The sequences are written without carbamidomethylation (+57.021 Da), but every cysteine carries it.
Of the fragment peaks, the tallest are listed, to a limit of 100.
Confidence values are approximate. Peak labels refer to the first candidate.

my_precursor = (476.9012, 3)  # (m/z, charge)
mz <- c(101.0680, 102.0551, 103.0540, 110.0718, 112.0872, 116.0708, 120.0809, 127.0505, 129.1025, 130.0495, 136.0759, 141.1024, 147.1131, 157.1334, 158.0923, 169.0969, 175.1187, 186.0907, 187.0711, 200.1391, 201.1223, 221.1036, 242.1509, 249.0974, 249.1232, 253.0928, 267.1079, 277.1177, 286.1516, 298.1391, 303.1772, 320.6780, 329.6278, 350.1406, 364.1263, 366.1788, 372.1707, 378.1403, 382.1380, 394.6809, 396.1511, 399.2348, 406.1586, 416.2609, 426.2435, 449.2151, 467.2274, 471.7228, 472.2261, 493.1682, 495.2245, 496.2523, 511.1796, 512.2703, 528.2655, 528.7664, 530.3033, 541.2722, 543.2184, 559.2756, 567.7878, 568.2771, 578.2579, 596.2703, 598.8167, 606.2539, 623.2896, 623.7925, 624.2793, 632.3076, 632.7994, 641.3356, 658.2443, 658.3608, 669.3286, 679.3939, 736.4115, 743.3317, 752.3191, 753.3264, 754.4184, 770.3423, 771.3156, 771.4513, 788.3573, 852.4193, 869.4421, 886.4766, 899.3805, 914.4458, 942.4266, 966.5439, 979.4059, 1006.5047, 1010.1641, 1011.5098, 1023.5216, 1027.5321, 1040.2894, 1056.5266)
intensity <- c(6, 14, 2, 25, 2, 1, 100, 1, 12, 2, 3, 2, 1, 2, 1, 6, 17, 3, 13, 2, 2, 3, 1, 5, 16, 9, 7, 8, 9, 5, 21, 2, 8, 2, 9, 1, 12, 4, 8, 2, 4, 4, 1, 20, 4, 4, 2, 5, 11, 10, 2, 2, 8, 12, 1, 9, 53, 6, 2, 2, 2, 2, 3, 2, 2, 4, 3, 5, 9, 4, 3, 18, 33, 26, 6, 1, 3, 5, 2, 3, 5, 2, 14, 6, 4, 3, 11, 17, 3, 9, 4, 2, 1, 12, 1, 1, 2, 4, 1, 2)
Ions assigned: 175.1187 [y1], 303.1772 [y2], 416.2609 [y3], 530.3033 [y4], 658.3608 [y5], 771.4513 [y6], 886.4766 [y7], 1023.5216 [y8], 512.2703 [y8^2+], 277.1177 [b2], 406.1586 [b3], 543.2184 [b4], 658.2443 [b5], 329.6278 [b5^2+], 899.3805 [b7], 158.0923 [y1-NH3], 286.1516 [y2-NH3], 399.2348 [y3-NH3], 641.3356 [y5-NH3], 754.4184 [y6-NH3], 869.4421 [y7-NH3], 1006.5047 [y8-NH3], 567.7878 [y9-H2O^2+], 568.2771 [y9-NH3^2+], 632.3076 [y10-H2O^2+], 632.7994 [y10-NH3^2+], 753.3264 [b6-H2O], 249.1232 [a2], 242.1509 [internal-IQ], 249.0974 [internal-EH-H2O], 253.0928 [internal-HD], 267.1079 [internal-EH], 364.1263 [internal-EHD-H2O], 366.1788 [internal-HDI], 378.1403 [internal-EEH-H2O], 382.1380 [internal-EHD], 396.1511 [internal-EEH], 511.1796 [internal-EEHD], 102.0551 [Imm-E], 110.0718 [Imm-H], 112.0872 [Imm-R-NH3], 120.0809 [Imm-F]
Suggested sequence: FEEHDIQNLQR
Match confidence: 99%
Error: +1.7 ppm
Intensity explained: 69%
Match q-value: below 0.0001
Taxon: Sordaria macrospora
Neutral mass: 1427.682 Da
Order not fixed by the main ion series: F1-E2

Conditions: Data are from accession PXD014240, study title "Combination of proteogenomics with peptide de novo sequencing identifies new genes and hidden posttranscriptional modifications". The sample was obtained from Sordaria macrospora. Recorded for this sample: strain: R19027 (wild type); genotype: wild type; genome: PRJNA391581; material: mycelium; time: 7 days; medium: BMM liquid medium; method: trypsin digestion, pH 8. Enzymatic digestion was performed using trypsin.